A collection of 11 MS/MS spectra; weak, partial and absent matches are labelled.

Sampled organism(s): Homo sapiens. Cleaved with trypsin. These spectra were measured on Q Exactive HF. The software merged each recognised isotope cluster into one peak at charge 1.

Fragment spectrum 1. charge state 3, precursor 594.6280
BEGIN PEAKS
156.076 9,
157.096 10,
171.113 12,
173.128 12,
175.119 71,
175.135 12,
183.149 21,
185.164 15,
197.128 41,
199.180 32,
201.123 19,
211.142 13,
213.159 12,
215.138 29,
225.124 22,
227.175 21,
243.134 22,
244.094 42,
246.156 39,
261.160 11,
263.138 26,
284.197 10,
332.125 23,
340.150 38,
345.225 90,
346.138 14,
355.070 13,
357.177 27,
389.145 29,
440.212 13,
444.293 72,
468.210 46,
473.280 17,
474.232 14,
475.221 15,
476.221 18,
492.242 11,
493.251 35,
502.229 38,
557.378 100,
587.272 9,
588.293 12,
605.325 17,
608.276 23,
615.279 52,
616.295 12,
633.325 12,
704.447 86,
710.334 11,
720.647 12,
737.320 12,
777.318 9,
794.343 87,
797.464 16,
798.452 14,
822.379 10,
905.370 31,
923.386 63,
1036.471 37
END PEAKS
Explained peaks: 175.119 y1 +R, 493.251 y3 +W[Trp->Kynurenin]Q, 608.276 y4 +D, 737.320 y5 +E, 794.343 y6 +G, 923.386 y7 +E, 1036.471 y8 +L, 633.325 b6, 476.221 y3-NH3, 777.318 y6-NH3, 905.370 y7-H2O, 332.125 b3-H2O, 389.145 b4-H2O, 502.229 b5-H2O, 605.325 a6, 284.197 internal GLL
Top candidate: EGYGLLILEGEDW[Trp->Kynurenin]QR - highly likely, 90%
Modified residues: oxidation to kynurenine on W13
Theoretical neutral mass: 1780.8632 Da
Cleavages seen: 8 of 14
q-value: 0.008
Order not fixed by the main ion series: E1-L6, W13-Q14

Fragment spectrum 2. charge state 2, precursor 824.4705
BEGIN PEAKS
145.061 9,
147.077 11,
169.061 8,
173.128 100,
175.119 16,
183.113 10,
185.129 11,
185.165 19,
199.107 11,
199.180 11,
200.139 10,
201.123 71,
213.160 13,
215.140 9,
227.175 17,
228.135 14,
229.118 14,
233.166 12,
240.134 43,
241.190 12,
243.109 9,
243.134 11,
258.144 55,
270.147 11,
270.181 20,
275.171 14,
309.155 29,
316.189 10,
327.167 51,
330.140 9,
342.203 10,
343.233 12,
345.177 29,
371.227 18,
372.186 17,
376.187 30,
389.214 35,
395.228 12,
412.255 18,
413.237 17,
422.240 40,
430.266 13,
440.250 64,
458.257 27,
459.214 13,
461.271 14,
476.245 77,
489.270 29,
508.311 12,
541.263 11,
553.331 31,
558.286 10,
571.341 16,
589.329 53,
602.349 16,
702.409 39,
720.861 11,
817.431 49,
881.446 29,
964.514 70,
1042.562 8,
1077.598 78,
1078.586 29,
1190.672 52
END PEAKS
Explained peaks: 275.171 y2 +QK, 389.214 y3 +N, 476.245 y4 +S, 589.329 y5 +L, 702.409 y6 +I, 817.431 y7 +D, 964.514 y8 +F, 1077.598 y9 +L, 1190.672 y10 +I, 201.123 b2 +SL, 258.144 b3 +G, 345.177 b4 +S, 458.257 b5 +L, 571.341 b6 +I, 372.186 y3-NH3, 459.214 y4-NH3, 183.113 b2-H2O, 240.134 b3-H2O, 327.167 b4-H2O, 440.250 b5-H2O, 553.331 b6-H2O, 173.128 a2, 430.266 a5, 145.061 internal GS, 199.180 internal LI-CO, 227.175 internal LI, 229.118 internal DI, 243.109 internal NQ, 330.140 internal SNQ, 342.203 internal DIL, 371.227 internal LGSL, 376.187 internal LFD, 489.270 internal ILFD
Top candidate: SLGSLILFDILSNQK - almost certain, 99%
Modified residues: none
Theoretical neutral mass: 1646.9243 Da
Cleavages seen: 12 of 14
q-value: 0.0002
Order not fixed by the main ion series: S1-L2, Q14-K15

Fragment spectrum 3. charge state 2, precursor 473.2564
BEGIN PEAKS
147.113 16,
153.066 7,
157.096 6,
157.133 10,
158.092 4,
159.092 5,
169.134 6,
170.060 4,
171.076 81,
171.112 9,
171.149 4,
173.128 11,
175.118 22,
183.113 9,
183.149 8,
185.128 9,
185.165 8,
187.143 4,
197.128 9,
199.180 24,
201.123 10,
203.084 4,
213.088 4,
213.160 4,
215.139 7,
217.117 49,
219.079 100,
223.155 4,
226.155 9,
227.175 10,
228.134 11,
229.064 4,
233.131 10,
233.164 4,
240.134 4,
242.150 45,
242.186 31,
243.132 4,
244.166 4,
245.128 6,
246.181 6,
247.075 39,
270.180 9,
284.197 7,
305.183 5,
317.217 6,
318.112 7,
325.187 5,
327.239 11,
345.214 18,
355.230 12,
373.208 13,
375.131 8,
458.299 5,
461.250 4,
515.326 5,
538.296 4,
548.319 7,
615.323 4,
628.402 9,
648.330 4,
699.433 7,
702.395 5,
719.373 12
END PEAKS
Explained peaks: 217.117 y2 +PT, 345.214 y3 +K, 458.299 y4 +L, 628.402 y6 +GL, 699.433 y7 +A, 247.075 b2 +DM, 318.112 b3 +A, 375.131 b4 +G, 229.064 b2-H2O, 219.079 a2, 242.150 internal AGL, 284.197 internal GLL
Top candidate: DMAGLLKPT - almost certain, 99%
Modified residues: none
Theoretical neutral mass: 944.5001 Da
Cleavages seen: 6 of 8
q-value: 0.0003
Order not fixed by the main ion series: D1-M2, P8-T9

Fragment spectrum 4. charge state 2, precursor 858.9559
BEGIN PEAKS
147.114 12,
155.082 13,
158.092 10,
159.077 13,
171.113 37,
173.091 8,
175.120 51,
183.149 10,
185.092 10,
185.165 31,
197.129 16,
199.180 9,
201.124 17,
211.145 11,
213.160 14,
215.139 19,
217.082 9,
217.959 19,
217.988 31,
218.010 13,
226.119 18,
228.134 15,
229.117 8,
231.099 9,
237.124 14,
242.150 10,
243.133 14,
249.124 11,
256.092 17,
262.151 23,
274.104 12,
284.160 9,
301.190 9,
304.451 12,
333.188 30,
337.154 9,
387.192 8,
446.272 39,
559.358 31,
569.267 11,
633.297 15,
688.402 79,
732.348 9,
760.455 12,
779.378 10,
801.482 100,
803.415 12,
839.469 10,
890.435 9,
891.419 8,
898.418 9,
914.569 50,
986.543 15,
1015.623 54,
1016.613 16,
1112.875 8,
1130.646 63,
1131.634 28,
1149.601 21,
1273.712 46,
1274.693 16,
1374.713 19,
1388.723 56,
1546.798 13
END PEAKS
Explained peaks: 175.120 y1 +R, 262.151 y2 +S, 333.188 y3 +A, 446.272 y4 +L, 559.358 y5 +I, 688.402 y6 +E, 801.482 y7 +I, 914.569 y8 +L, 1015.623 y9 +T, 1130.646 y10 +D, 1273.712 y11 +E[Methyl], 1388.723 y12 +D, 1546.798 y14 +GT, 171.113 b2 +GL, 228.134 b3 +G, 158.092 y1-NH3, 898.418 b9-H2O, 159.077 internal GT, 197.129 internal TL-H2O, 215.139 internal TL, 217.082 internal TD, 243.133 internal IE, 256.092 internal GTD-H2O, 274.104 internal GTD
Top candidate: GLGTDE[Methyl]DTLIEILASR - highly likely, 90%
Modified residues: methylation on E6
Theoretical neutral mass: 1715.8941 Da
Cleavages seen: 14 of 15
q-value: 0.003
Order not fixed by the main ion series: G1-L2

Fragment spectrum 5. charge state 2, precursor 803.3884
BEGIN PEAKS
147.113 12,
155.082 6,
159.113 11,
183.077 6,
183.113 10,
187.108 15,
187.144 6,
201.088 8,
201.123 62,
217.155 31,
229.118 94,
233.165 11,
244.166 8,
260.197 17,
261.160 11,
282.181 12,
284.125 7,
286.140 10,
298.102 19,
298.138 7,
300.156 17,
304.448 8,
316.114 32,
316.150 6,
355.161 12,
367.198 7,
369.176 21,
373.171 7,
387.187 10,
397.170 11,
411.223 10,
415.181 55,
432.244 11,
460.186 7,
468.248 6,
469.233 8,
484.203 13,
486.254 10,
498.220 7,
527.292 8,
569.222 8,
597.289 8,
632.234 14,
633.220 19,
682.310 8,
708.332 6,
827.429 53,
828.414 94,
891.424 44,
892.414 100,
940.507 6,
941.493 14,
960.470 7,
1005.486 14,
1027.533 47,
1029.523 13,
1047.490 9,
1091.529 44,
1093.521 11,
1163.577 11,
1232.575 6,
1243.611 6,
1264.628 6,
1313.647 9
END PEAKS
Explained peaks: 147.113 y1 +K, 260.197 y2 +L, 432.244 y4 +GD, 708.332 y6 +M[Oxidation]Q[Deamidated], 892.414 y8 +PS, 1005.486 y9 +L, 229.118 b2 +VE, 300.156 b3 +A, 415.181 b4 +D, 828.414 y8-CH4SO, 941.493 y9-CH4SO, 397.170 b4-H2O, 201.123 a2, 387.187 a4, 286.140 internal ADV, 298.102 internal EAD-H2O, 316.114 internal EAD, 373.171 internal ADVS, 633.220 internal PSM[Oxidation]Q[Deamidated]GD
Top candidate: VEADVSLPSM[Oxidation]Q[Deamidated]GDLK - highly likely, 90%
Modified residues: oxidation on M10 and deamidation on Q11
Theoretical neutral mass: 1604.7604 Da
Cleavages seen: 9 of 14
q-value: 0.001
Order not fixed by the main ion series: V1-E2, V5-S6, P8-S9, M10-Q11, G12-D13

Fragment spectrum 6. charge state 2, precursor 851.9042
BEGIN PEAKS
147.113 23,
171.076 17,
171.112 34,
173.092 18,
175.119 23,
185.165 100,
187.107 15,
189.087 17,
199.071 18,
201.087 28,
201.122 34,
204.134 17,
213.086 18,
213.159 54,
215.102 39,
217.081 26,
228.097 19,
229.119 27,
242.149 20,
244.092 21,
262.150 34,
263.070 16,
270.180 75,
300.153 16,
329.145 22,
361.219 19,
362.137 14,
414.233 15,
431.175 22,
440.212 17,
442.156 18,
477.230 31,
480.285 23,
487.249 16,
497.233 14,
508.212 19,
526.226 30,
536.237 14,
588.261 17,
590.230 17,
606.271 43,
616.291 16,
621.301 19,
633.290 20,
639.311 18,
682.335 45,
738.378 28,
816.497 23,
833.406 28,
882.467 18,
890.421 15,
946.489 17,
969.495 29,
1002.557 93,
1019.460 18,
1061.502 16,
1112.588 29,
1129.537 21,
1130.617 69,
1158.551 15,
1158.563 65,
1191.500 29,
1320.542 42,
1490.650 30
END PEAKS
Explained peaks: none made
Top candidate: no confident match

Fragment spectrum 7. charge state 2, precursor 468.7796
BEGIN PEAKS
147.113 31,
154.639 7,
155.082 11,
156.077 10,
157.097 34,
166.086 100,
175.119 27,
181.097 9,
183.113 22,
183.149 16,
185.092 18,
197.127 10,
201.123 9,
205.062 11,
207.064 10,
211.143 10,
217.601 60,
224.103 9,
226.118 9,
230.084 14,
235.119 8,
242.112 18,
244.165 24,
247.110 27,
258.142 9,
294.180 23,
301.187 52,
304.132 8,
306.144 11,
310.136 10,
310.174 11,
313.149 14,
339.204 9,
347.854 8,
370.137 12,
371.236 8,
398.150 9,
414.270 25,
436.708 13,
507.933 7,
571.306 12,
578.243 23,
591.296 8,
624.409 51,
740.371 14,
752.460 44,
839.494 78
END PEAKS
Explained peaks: 147.113 y1 +K, 301.187 y3 +PG, 414.270 y4 +L, 839.494 y9, 155.082 b2 +PG, 226.118 b3 +A, 339.204 b4 +L
Top candidate: PGALPSLPGK - highly likely, 95%
Modified residues: none
Theoretical neutral mass: 935.5440 Da
Cleavages seen: 7 of 9
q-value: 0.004
Order not fixed by the main ion series: P5-S6, P8-G9

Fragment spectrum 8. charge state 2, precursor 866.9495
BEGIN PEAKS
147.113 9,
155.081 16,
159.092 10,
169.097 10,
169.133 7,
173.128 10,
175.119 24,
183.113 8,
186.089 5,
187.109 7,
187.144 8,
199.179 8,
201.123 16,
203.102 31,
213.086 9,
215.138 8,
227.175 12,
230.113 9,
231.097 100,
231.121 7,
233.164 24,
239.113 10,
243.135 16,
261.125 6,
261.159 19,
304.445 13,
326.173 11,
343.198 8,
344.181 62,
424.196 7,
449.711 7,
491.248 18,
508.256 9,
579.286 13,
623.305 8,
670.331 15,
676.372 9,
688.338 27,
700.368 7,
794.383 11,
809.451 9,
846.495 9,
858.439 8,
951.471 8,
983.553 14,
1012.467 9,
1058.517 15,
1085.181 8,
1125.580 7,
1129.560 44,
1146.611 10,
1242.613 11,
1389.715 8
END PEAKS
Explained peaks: 688.338 y6, 858.439 y8 +GI, 1058.517 y10 +AE, 1129.560 y11 +A, 1389.715 y13 +FI, 231.097 b2 +TE, 344.181 b3 +L, 491.248 b4 +F, 670.331 y6-H2O, 213.086 b2-H2O, 326.173 b3-H2O, 203.102 a2, 215.138 internal EL-CO, 233.164 internal LF-CO, 239.113 internal HT, 243.135 internal EL, 261.159 internal LF
Top candidate: TELFIAAEGIHTGQFV - highly likely, 90%
Modified residues: none
Theoretical neutral mass: 1731.8832 Da
Cleavages seen: 7 of 15
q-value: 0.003
Order not fixed by the main ion series: T1-E2, A7-E8, G9-I10, H11-V16

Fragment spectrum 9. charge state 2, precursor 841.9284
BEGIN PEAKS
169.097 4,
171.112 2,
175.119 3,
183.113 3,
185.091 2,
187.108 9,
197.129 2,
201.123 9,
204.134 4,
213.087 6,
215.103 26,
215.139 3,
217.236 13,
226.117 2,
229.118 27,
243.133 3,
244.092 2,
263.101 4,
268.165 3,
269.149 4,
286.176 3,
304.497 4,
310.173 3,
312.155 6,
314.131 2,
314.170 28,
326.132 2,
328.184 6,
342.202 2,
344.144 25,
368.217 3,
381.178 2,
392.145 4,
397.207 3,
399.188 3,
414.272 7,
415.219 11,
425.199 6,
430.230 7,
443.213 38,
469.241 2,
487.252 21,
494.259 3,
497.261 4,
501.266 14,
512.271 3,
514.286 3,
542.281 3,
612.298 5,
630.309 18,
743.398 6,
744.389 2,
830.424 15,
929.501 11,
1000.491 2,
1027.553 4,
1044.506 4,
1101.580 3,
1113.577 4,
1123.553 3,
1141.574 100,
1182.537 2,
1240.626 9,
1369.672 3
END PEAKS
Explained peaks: 204.134 y2 +GK, 430.230 y4 +PE, 487.252 y5 +G, 630.309 y6 +E[Methyl], 743.398 y7 +L, 830.424 y8 +S, 929.501 y9 +V, 1141.574 y11 +PD, 1369.672 y13 +EV, 215.103 b2 +VD, 314.170 b3 +V, 443.213 b4 +E, 542.281 b5 +V, 469.241 y5-H2O, 612.298 y6-H2O, 1123.553 y11-H2O, 425.199 b4-H2O, 187.108 a2, 286.176 a3, 415.219 a4, 514.286 a5, 183.113 internal SL-H2O, 185.091 internal PD-CO, 197.129 internal VP, 201.123 internal SL, 213.087 internal PD, 229.118 internal VE, 310.173 internal VEV-H2O, 312.155 internal VPD, 326.132 internal DVE-H2O, 328.184 internal VEV, 344.144 internal DVE, 399.188 internal PDVS, 512.271 internal PDVSL
Top candidate: VDVEVPDVSLE[Methyl]GPEGK - highly likely, 90%
Modified residues: methylation on E11
Theoretical neutral mass: 1681.8410 Da
Cleavages seen: 11 of 15
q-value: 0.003
Order not fixed by the main ion series: V1-D2, P6-D7, P13-E14, G15-K16

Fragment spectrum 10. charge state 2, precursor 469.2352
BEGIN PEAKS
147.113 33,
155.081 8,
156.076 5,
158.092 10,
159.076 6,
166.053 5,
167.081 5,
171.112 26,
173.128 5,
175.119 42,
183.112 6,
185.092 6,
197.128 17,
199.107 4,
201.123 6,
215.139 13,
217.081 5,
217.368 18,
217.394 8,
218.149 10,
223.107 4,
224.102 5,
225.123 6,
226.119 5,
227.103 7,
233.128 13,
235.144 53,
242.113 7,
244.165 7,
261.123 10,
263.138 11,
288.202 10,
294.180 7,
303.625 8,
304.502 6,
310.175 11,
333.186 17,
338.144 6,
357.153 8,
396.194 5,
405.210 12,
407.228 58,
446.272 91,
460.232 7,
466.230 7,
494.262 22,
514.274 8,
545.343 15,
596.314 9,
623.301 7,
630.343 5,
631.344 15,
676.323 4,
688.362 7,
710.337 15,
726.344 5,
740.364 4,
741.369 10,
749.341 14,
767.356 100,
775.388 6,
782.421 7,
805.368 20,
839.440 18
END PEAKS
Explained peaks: 147.113 y1 +K, 310.175 y2 +Y, 407.228 y3 +P, 494.262 y4 +S, 623.301 y5 +E, 710.337 y6 +S, 767.356 y7 +G, 171.112 b2 +GL, 749.341 y7-H2O, 460.232 precursor-H2O++
Top candidate: GLGSESPYK - almost certain, 99%
Modified residues: none
Theoretical neutral mass: 936.4553 Da
Cleavages seen: 7 of 8
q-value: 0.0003
Order not fixed by the main ion series: G1-L2

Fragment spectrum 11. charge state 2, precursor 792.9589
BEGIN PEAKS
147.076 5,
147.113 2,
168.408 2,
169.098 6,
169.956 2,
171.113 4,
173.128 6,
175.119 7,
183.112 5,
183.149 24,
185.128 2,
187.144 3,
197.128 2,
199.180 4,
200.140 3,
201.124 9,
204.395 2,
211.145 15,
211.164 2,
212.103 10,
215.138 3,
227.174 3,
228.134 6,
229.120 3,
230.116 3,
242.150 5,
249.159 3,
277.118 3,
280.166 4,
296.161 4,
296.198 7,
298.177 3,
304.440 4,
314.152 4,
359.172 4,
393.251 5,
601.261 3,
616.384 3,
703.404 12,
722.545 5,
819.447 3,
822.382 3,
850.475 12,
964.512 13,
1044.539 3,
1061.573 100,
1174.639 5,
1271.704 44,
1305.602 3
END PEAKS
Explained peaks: 616.384 y5, 703.404 y6 +S, 850.475 y7 +F, 964.512 y8 +N, 1061.573 y9 +P, 1174.639 y10 +L, 1271.704 y11 +P, 201.124 b2 +IS, 1044.539 y9-NH3, 183.112 b2-H2O, 296.198 b3-H2O, 393.251 b4-H2O, 173.128 a2, 183.149 internal LP-CO, 200.140 internal LN-CO, 211.145 internal LP, 212.103 internal PN, 228.134 internal LN, 280.166 internal SLP-H2O, 298.177 internal SLP, 359.172 internal PNF
Top candidate: ISLPLPNFSSLNLR[Methyl] - less likely, 30%